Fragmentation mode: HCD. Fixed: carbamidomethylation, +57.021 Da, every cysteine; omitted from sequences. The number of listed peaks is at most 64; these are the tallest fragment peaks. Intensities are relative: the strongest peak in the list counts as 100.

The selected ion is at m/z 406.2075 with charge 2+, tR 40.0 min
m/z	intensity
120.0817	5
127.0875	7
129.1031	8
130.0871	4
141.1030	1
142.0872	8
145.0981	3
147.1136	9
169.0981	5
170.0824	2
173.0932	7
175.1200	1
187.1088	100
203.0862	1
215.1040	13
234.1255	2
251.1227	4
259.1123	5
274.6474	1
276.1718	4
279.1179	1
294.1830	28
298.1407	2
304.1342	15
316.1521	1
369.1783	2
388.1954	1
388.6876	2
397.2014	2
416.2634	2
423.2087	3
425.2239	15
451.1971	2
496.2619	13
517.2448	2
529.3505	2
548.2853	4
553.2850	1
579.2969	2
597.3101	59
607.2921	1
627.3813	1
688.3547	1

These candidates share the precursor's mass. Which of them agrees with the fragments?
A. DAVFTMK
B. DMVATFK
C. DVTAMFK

Answer: C
Count the b and y ions that match: 1 for A, 2 for B and 7 for C.

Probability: 99%
Annotation: immonium F = 120.0817 | y1-18 = 129.1031 | y1-17 = 130.0871 | int TA-28 = 145.0981 | y1 = 147.1136 | int TA = 173.0932 | a2 = 187.1088 | int AM = 203.0862 | b2 = 215.1040 | int MF-28 = 251.1227 | y2-18 = 276.1718 | int MF = 279.1179 | y2 = 294.1830 | b3-18 = 298.1407 | int TAM = 304.1342 | b3 = 316.1521 | b4-18 = 369.1783 | precursor-18^2 = 397.2014 | y3 = 425.2239 | y4 = 496.2619 | y5-18 = 579.2969 | y5 = 597.3101